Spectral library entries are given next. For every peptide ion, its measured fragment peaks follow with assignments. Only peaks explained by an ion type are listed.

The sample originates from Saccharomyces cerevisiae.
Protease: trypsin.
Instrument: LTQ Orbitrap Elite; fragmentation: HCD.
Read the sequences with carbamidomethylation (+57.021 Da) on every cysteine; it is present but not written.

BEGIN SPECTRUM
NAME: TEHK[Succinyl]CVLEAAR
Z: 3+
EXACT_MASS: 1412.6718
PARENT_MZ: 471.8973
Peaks
175.119,15 y1
246.158,11 y2
317.194,37 y3
369.646,14 b5-H2O++
378.653,38 b5++
428.181,12 b6++
446.235,100 y4
559.321,74 y5
596.268,9 b4
658.392,9 y6
756.307,31 b5
855.369,36 b6
END SPECTRUM
Probability correct: 0.99

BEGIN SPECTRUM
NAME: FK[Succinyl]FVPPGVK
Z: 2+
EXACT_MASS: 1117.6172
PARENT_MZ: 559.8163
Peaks
120.081,16 imm(F)
376.188,56 b2
486.285,28 y8++
497.306,100 y5
523.256,17 b3
596.374,16 y6
743.447,92 y7
END SPECTRUM
Probability correct: 0.99

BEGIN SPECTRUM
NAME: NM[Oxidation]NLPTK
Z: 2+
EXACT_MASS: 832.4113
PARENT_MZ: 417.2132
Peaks
129.103,19 y1-H2O
147.113,18 y1
198.089,6 b2-CH4SO
248.162,13 y2
262.086,43 b2
345.214,96 y3
359.104,6 b3-NH3
360.193,17 y6++
385.215,42 p-CH4SO++
461.221,12 a4
489.215,10 b4
572.341,100 y5
719.373,10 y6
END SPECTRUM
Probability correct: 0.98

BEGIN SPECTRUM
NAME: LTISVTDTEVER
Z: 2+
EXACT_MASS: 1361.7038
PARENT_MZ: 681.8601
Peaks
173.130,2 int IS-CO
175.120,1 y1
187.144,14 a2
197.129,8 b2-H2O
201.124,7 int IS
215.139,33 b2
284.163,4 int TIS-H2O
302.173,3 int TIS
304.162,2 y2
310.212,29 b3-H2O
328.225,2 b3
397.244,13 b4-H2O
401.238,2 int TISV
403.231,4 y3
415.255,11 b4
486.328,2 a5
496.312,9 b5-H2O
509.248,3 y9-H2O++
514.325,3 b5
518.250,1 y9++
532.273,2 y4
565.788,4 y10-H2O++
574.793,14 y10++
597.361,3 b6-H2O
625.321,3 y11++
625.819,4 y11++ M+1
633.322,12 y5
672.859,9 p-H2O++
748.349,18 y6
831.383,2 y7-H2O
849.396,87 y7
948.463,37 y8
1017.481,4 y9-H2O
1035.496,100 y9
1131.565,2 y10-NH3
1148.579,39 y10
1249.619,6 y11
END SPECTRUM
Probability correct: 0.99